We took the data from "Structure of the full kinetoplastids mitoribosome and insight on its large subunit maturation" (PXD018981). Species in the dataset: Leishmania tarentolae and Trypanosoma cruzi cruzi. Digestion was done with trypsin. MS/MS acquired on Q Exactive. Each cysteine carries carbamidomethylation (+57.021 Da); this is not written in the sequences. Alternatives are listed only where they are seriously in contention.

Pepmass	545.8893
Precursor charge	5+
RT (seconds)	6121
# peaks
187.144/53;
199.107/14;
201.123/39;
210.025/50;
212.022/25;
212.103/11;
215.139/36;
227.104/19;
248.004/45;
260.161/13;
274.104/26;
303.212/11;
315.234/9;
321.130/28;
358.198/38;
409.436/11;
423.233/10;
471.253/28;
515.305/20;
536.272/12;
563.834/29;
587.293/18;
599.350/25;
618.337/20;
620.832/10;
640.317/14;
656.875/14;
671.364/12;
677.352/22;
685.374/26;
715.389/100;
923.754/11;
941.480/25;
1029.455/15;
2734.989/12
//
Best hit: LTSADMWRPNALGDAPPLRHTLHR (prob. 90%)
Elemental formula: C119H189N39O33S; Monoisotopic mass: 2724.4031 Da; Precursor error: +2.6 ppm; Explained intensity: 25%; Bond coverage: 5 of 23; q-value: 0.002; Protein match: Large ribosomal subunit protein mL46 N-terminal domain-containing protein (LtaPh_0600300, A0A640KA56); Taxon: Leishmania tarentolae; Measured neutral mass: 2724.410 Da; Order not shown by the fragments: L1-T2, S3-L12, G13-D14, P17-R24
Interpreted peaks: a2 at 187.14, b2 at 215.14, y9 2+ at 563.83, y12 2+ at 685.37, internal SAD at 274.10, y10 2+ at 599.35, y8 2+ at 515.31
Probably mixed in: DLKNPMKPPAFPEPWERK, 4+, precursor 545.79. Ions: y2 at 303.21, b4 at 471.25, y4 at 618.34, y5 at 715.39, y7 at 941.48